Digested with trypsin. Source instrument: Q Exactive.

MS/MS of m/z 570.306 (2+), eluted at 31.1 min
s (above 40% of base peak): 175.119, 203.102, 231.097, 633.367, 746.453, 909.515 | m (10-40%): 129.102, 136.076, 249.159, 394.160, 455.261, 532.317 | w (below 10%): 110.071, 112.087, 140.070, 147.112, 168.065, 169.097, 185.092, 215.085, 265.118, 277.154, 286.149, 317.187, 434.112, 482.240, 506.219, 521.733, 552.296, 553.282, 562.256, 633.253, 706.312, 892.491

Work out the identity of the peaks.
y1 +R = 175.12, y4 +TQK = 532.32, y5 +T = 633.37, y5(2+) = 317.19, y6 +I = 746.45, y7 +Y = 909.52, y7(2+) = 455.26, b2 +TE = 231.10, b3 +Y = 394.16, y7-17 = 892.49, a2 = 203.10, YI-28 internal = 249.16, YI internal = 277.15, immonium R-17 = 112.09, immonium Y = 136.08

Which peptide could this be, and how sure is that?
TEYITTQKR
Confidence: secure, 99%

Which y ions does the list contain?
y1, y4, y5, y6 and y7.

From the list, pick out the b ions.
b2 and b3.